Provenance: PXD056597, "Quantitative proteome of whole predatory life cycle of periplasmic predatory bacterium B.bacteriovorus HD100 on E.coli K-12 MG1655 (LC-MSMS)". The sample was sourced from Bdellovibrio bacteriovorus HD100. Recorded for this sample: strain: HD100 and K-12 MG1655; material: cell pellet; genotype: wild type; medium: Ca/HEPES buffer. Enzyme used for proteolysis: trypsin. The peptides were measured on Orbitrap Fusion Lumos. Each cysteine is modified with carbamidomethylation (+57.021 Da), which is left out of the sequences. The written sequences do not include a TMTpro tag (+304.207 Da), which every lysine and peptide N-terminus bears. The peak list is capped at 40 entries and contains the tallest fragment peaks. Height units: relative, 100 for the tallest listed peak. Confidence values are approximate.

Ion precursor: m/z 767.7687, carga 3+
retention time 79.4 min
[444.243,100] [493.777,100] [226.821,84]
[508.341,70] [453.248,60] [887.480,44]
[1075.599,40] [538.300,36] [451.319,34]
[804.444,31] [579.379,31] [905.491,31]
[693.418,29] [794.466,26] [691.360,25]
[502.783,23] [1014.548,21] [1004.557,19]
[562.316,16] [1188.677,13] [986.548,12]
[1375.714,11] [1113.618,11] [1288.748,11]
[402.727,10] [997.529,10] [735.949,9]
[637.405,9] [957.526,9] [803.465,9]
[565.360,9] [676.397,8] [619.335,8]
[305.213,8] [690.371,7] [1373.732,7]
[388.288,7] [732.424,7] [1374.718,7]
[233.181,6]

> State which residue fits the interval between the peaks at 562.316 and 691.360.
The observed gap, 129.044, agrees with the residue mass of glutamate (E), 129.043.

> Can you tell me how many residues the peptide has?
16 amino acid residues.

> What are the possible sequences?
EQELTVALVGYTNAGK
Conf.: 99%

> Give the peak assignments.
305.213 → tag ion
451.319 → y1
508.341 → y2
562.316 → b2
579.379 → y3
676.397 → y4-NH3
691.360 → b3
693.418 → y4
794.466 → y5
804.444 → b4
887.480 → b5-H2O
905.491 → b5
957.526 → y6
986.548 → b6-H2O
997.529 → y7-NH3
1004.557 → b6
1014.548 → y7
1075.599 → b7
1113.618 → y8
1188.677 → b8